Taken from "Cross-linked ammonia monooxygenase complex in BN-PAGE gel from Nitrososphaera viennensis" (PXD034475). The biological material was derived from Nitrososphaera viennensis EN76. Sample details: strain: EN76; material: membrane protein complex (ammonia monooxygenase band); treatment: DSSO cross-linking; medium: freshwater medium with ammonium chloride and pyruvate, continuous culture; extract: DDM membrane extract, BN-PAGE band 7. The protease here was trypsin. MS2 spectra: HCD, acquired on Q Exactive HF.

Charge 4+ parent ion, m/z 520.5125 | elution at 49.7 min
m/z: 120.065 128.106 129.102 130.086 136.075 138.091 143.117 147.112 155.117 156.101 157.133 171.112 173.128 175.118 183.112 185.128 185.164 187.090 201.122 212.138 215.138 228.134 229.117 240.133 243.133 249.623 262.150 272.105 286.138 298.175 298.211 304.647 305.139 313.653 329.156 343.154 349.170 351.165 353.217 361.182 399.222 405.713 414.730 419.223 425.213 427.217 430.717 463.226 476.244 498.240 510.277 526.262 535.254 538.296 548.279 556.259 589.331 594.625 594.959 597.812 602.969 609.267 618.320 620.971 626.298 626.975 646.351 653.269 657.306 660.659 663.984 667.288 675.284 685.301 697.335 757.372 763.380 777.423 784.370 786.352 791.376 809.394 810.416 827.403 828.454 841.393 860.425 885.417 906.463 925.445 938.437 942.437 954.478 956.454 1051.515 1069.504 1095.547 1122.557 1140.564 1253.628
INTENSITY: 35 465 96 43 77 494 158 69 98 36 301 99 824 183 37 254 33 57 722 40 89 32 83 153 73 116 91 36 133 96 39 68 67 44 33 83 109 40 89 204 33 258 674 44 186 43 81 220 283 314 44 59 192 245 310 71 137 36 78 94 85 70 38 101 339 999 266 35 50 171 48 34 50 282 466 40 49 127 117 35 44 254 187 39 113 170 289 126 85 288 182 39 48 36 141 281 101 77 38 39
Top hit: VTPK[Lactyl]EEEVGLDLAQHGER
Assignment confidence: leaning
Matched peaks: [(626.98, "y16+++"), (173.13, "a2"), (201.12, "b2"), (697.34, "y6"), (626.30, "y5"), (498.24, "y4"), (548.28, "y10++"), (157.13, "int LA-CO"), (925.45, "y8"), (685.30, "int PK[Lactyl]EEE"), (405.71, "y7++"), (185.13, "int LA"), (463.23, "y8++"), (361.18, "y3"), (810.42, "y7"), (175.12, "y1"), (660.66, "y17+++"), (143.12, "int GL-CO"), (286.14, "int EVG"), (885.42, "b7"), (784.37, "int PK[Lactyl]EEEV"), (249.62, "y4++"), (349.17, "y6++"), (1095.55, "y10"), (171.11, "int GL"), (298.18, "b3"), (597.81, "y11++"), (229.12, "int EV"), (556.26, "int PK[Lactyl]EE"), (609.27, "y5-NH3"), (304.65, "y5-H2O++"), (305.14, "y5-NH3++"), (791.38, "y14++"), (313.65, "y5++"), (427.22, "int PK[Lactyl]E"), (183.11, "b2-H2O"), (594.63, "y15+++"), (399.22, "int TPK[Lactyl]")]